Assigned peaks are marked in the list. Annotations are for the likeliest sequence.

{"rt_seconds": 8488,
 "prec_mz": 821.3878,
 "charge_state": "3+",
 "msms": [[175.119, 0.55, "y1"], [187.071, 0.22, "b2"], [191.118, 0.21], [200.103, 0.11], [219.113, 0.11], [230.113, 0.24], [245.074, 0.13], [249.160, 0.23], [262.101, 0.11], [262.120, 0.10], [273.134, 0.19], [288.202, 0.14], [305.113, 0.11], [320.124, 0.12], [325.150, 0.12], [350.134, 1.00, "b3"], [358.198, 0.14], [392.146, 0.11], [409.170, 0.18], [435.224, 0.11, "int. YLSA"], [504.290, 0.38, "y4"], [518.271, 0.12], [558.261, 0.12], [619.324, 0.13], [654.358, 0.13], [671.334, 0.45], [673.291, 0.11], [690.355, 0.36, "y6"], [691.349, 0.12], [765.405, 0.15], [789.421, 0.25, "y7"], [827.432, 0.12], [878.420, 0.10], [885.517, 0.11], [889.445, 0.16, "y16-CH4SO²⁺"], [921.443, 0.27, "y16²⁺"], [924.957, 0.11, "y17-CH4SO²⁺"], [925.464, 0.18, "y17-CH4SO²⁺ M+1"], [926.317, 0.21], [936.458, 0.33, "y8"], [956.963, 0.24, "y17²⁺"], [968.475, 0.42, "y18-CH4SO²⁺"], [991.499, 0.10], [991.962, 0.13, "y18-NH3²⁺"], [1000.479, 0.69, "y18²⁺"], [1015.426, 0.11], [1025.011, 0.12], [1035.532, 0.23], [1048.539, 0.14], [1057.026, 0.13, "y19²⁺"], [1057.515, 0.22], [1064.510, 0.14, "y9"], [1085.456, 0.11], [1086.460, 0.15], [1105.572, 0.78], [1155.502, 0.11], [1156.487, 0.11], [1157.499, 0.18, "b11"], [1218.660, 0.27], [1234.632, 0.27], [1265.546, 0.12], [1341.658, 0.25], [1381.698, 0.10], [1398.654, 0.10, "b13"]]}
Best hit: GEYLSASQLDALQQM[Oxidation]VADSNKR and a sodium ion in place of a proton (+21.982 Da), position not fixed by the fragments - probable, 90%

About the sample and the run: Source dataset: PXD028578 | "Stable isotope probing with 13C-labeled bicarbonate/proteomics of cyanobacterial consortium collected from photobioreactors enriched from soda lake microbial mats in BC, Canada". Derived from Phormidium sp. OSCR. The sample: material: cell pellet; treatment: 13C-bicarbonate (2% 13C); setting: stirred photobioreactor, 16:8 h light:dark. Protease for the digest: trypsin. Fragmentation: HCD; instrument: Q Exactive.